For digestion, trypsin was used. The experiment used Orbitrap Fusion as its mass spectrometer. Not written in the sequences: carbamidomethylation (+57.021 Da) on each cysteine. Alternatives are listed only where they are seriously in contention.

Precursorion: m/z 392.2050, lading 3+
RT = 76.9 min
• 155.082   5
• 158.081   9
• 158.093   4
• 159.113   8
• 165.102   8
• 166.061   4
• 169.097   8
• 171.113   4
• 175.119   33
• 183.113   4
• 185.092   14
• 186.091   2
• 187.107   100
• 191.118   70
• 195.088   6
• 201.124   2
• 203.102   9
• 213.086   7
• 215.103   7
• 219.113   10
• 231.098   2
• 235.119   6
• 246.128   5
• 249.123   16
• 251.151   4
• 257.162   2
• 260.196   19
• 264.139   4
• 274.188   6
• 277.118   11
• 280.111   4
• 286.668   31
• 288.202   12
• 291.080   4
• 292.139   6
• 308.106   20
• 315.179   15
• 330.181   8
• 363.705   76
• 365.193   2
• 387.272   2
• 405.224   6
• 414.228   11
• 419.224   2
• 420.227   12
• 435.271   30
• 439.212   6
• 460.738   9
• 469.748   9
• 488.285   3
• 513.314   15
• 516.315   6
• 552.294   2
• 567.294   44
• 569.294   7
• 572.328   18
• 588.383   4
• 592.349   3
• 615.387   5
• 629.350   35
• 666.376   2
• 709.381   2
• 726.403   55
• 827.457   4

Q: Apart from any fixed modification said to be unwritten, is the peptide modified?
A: Nope.

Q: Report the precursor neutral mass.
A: Multiplying (m/z − 1.00728) by 3 gives a neutral mass of 1173.593 Da.

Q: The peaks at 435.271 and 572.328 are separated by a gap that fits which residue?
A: The two peaks differ by 137.057; this matches histidine (H), residue mass 137.059.

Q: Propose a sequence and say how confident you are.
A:
* AFETPGHFLR - 0.99

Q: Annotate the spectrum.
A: 363.705 [y6++], 191.118 [a2], 726.403 [y6], 629.350 [y5], 175.119 [y1], 286.668 [y4++], 435.271 [y3], 572.328 [y4], 249.123 [FE-CO internal], 315.179 [y5++], 288.202 [y2], 277.118 [FE internal], 414.228 [y7++], 219.113 [b2], 203.102 [ET-CO internal], 469.748 [y8-H2O++], 213.086 [ET-H2O internal], 292.139 [PGH internal], 405.224 [y7-H2O++], 195.088 [GH internal], 155.082 [PG internal], 158.093 [y1-NH3], 827.457 [y7], 231.098 [ET internal], 552.294 [PGHFL internal], 709.381 [y6-NH3]

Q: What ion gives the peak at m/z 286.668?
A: The peak at m/z 286.668 is y4++: the last 4 residues (HFLR), charge 2+.